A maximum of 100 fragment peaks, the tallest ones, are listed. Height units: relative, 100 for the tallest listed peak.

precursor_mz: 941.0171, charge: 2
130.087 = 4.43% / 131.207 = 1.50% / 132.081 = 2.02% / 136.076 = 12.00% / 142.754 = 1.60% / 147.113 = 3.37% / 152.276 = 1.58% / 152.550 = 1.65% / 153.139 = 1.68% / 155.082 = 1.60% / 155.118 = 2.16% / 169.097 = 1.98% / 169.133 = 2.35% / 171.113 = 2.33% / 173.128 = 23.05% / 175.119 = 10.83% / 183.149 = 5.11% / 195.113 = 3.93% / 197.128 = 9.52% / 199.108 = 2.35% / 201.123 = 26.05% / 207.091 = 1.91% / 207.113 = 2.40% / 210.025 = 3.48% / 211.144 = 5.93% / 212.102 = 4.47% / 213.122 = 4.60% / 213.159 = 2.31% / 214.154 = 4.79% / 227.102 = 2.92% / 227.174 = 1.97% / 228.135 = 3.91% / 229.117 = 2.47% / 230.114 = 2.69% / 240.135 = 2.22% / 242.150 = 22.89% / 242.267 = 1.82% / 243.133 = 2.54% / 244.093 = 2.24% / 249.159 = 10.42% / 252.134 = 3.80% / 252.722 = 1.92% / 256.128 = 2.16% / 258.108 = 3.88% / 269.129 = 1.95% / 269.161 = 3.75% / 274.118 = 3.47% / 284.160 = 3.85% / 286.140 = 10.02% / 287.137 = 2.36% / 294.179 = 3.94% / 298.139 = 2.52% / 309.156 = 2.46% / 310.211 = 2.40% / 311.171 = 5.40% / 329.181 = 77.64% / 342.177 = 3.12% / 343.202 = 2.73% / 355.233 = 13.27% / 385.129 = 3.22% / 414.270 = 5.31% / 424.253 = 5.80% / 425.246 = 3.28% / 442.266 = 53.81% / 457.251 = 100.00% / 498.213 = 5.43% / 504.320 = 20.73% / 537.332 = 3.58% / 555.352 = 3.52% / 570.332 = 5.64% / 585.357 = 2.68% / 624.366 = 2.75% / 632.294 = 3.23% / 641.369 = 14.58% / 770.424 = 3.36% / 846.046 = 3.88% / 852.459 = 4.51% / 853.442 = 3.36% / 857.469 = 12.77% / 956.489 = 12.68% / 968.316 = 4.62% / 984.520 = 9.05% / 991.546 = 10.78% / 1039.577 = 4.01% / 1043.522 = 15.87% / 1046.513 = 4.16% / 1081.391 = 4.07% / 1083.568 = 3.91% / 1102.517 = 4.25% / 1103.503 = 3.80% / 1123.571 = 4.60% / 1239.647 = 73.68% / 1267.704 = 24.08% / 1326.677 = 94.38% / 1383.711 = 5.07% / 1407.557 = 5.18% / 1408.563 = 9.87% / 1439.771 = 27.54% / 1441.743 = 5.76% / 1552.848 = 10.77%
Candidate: SIQLISPVSWEAIPNAR
Certainty: near certain, 99%
Modifications: none; Formula: C85H137N23O25; Species: Homo sapiens; Residues the ladder does not order: S1-I2, P7-V8, P14-A16
Fragment ions: y1 at 175.119, y4 at 457.251, y5 at 570.332, y6 at 641.369, y7 at 770.424, y8 at 956.489, y9 at 1043.522, y11 at 1239.647, y12 at 1326.677, y13 at 1439.771, y14 at 1552.848, b2 at 201.123, b3 at 329.181, b4 at 442.266, b5 at 555.352, b3-H2O at 311.171, b4-H2O at 424.253, b5-H2O at 537.332, b6-H2O at 624.366, a2 at 173.128, a4 at 414.270, int. PV-CO at 169.133, int. IP-CO at 183.149, int. PV at 197.128, int. IP at 211.144, int. PN at 212.102, int. IQ-CO at 214.154, int. LI at 227.174, int. IQ at 242.150, int. SW at 274.118, int. SPV at 284.160, int. IQL at 355.233

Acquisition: The sample was taken from Homo sapiens. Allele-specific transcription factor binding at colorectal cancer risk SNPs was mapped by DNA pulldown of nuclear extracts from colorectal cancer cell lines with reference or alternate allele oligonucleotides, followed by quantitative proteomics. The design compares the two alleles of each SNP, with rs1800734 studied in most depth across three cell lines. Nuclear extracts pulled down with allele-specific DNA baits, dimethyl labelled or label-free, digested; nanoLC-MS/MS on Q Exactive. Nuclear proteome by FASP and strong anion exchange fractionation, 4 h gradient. Experimental condition: strain: LoVo. Fragmented using HCD.